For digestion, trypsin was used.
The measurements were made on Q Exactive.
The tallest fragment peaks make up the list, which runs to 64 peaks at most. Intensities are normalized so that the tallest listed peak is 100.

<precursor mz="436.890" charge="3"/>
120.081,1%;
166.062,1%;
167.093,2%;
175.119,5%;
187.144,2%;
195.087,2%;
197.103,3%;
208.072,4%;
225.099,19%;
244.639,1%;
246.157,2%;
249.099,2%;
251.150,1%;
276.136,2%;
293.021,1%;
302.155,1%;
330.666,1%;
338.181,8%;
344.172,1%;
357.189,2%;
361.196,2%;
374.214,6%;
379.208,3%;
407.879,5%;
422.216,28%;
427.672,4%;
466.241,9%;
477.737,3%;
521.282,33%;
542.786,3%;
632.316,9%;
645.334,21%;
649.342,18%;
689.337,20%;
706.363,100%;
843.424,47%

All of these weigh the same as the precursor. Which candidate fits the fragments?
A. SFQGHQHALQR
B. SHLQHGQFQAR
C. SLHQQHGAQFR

SHLQHGQFQAR, choice B.

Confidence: confident
Fragment assignments: 175.119 y_1, 246.157 y_2, 374.214 y_3, 521.282 y_4, 649.342 y_5, 706.363 y_6, 843.424 y_7, 422.216 y_7^2, 542.786 y_9^2, 407.879 y_10^3, 225.099 b_2, 338.181 b_3, 466.241 b_4, 302.155 b_5^2, 330.666 b_6^2, 357.189 y_3-17, 632.316 y_5-17, 689.337 y_6-17, 477.737 y_8-17^2, 197.103 a_2, 167.093 internal HG-28, 195.087 internal HG, 251.150 internal HL, 276.136 internal QF, 379.208 internal HLQ, 120.081 F immonium